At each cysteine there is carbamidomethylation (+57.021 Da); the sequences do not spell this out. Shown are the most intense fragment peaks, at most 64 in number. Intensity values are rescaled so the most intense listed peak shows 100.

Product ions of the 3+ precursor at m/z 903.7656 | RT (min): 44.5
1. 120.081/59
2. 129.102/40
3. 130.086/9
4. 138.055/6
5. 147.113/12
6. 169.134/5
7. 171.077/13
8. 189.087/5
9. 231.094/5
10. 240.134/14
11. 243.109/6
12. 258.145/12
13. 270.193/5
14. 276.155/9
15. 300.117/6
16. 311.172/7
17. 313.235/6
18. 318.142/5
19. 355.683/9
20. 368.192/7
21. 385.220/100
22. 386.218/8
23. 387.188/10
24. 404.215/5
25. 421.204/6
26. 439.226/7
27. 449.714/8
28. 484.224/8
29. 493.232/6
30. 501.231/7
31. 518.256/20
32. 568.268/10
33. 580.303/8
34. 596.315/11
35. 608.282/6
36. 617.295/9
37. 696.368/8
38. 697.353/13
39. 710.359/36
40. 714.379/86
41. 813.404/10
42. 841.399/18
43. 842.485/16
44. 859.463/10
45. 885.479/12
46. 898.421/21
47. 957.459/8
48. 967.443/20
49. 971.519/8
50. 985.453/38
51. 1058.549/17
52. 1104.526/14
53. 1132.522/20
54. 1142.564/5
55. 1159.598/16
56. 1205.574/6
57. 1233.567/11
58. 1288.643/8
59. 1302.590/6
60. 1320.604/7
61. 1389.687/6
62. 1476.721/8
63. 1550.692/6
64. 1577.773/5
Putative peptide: RIDPNNMGSFTSTETSEKPVNQEK
Confidence in the match: 0.99
Competing matches: none
Modified residues: none
Molecular formula: C112H181N33O43S
Intensity explained: 87%
Backbone bonds with an ion: 19 of 23
Protein: Probable endolytic peptidoglycan transglycosylase RlpA (rlpA, Q73L35)
Taxon: Treponema denticola
Observed mass: 2708.275 Da
Residues the ladder does not order: R1-I2, P4-N5, E17-K18, P19-V20
Peak labels:
385.220: b3
714.379: y6
120.081: immonium F
129.102: y1-18
985.453: b9
710.359: b6
898.421: b8
967.443: b9-18
1132.522: b10
518.256: y4
841.399: b7
1058.549: y9
1159.598: y10
1104.526: a10
697.353: y6-17
171.077: int(TS-18)
258.145: y2-18
147.113: y1
1233.567: b11
596.315: b5
387.188: y3-17
813.404: a7
130.086: y1-17
276.155: y2
355.683: b6^2
1476.721: y13
449.714: b8^2
971.519: y8
580.303: y10^2
696.368: y6-18
484.224: b9-18^2
1288.643: y11
957.459: a9
311.172: int(PVN)
501.231: y4-17
368.192: b3-17
1320.604: b12
1550.692: b14
1389.687: y12
493.232: b9^2
243.109: int(NQ)
1302.590: b12-18
1205.574: a11
608.282: b11-18^2
421.204: b7^2
404.215: y3
189.087: int(TS)
1577.773: y14
1142.564: y10-17
270.193: b2

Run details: The sample material stems from Treponema denticola ATCC 35405. Sample conditions: strain: ATCC 35405. The digesting enzyme was trypsin. For these measurements the instrument was Q Exactive and fragmentation was done by HCD.